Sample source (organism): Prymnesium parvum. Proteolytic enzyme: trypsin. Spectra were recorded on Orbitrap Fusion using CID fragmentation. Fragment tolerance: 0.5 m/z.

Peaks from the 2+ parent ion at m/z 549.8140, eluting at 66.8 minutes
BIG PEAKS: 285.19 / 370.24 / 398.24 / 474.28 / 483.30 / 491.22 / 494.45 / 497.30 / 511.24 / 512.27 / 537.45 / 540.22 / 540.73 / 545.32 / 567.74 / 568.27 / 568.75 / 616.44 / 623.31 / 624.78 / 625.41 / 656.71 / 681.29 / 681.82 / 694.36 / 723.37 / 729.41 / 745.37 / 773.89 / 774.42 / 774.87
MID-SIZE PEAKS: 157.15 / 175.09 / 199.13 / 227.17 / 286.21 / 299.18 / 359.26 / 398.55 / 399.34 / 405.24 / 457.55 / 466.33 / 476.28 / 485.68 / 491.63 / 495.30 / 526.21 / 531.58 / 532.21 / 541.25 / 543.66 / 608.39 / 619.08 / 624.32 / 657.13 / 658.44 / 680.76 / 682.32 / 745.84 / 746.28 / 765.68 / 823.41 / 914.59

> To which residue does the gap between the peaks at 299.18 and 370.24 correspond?
The peaks are 71.06 apart, matching alanine (A) with residue mass 71.04.

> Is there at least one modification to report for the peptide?
No, none.

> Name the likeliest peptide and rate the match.
LANALAADALR (99%)

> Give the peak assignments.
157.15 = a2 or y1-H2O, 175.09 = y1, 299.18 = b3, 359.26 = y3, 370.24 = b4, 466.33 = b5-NH3, 474.28 = y4, 483.30 = b5, 540.73 = precursor-H2O++, 545.32 = y5, 608.39 = b7-NH3, 616.44 = y6, 625.41 = b7, 729.41 = y7, 914.59 = y9

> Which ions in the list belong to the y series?
y1, y3, y4, y5, y6, y7 and y9.

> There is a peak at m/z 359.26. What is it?
Ion y3 is the peak at m/z 359.26: the last 3 residues (ALR), charge 1+.